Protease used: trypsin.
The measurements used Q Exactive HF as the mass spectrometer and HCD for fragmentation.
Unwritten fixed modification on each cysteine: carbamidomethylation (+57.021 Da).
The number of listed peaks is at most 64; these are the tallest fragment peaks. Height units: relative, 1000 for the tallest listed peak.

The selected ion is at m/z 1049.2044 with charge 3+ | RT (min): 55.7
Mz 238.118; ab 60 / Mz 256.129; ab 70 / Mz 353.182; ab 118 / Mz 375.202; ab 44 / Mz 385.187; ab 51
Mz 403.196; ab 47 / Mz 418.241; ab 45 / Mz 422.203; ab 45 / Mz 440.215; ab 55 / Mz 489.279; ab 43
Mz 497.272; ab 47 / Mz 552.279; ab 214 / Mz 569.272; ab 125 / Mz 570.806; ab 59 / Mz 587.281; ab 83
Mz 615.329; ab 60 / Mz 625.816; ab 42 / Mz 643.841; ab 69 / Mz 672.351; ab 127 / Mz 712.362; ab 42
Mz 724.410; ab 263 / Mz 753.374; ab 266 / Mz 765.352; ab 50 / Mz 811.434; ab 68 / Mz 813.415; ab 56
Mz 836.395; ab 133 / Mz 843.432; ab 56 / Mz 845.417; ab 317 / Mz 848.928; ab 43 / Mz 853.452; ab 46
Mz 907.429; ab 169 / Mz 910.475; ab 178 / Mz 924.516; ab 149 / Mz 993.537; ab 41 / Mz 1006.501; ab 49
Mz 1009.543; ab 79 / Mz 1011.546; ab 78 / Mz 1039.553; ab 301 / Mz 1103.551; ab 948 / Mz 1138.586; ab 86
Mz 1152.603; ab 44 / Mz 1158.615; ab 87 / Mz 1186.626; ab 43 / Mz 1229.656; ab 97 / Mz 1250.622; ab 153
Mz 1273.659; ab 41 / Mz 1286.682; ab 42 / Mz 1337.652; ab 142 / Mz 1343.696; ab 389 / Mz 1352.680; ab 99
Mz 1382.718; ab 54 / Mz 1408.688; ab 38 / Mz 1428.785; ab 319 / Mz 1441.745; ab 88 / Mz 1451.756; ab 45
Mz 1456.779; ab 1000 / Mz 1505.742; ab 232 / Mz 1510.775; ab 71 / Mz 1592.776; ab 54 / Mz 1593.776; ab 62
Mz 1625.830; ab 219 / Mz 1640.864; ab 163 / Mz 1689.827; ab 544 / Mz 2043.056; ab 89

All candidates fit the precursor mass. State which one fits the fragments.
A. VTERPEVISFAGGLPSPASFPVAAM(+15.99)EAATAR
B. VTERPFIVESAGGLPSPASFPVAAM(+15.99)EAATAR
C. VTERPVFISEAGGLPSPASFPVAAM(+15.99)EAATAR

Option A.

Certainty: confident, 99%
Peak assignments:
int. SPA-H2O	238.12
int. SPA	256.13
int. PSPA	353.18
int. PASF	403.20
y4	418.24
int. PSPAS	440.22
y5	489.28
b9-H2O++	497.27
y11++	552.28
b10-H2O++	570.81
int. PSPASF	587.28
b11++	615.33
y12++	625.82
b12++	643.84
b13++	672.35
b6	712.36
y15++	753.37
y7	765.35
b7	811.43
y17-CH4SO++	813.42
y8	836.40
y9-CH4SO	843.43
y17++	845.42
y9	907.43
b8	924.52
b9-H2O	993.54
y10	1006.50
b9	1011.55
y11-CH4SO	1039.55
y11	1103.55
b10	1158.62
y12-CH4SO	1186.63
b11	1229.66
y12	1250.62
y13-CH4SO	1273.66
b12	1286.68
y13	1337.65
b13	1343.70
y14	1408.69
a14	1428.79
y15-CH4SO	1441.75
b14	1456.78
y15	1505.74
y16	1592.78
y16 M+1	1593.78
y17-CH4SO	1625.83
b16	1640.86
y17	1689.83
b20	2043.06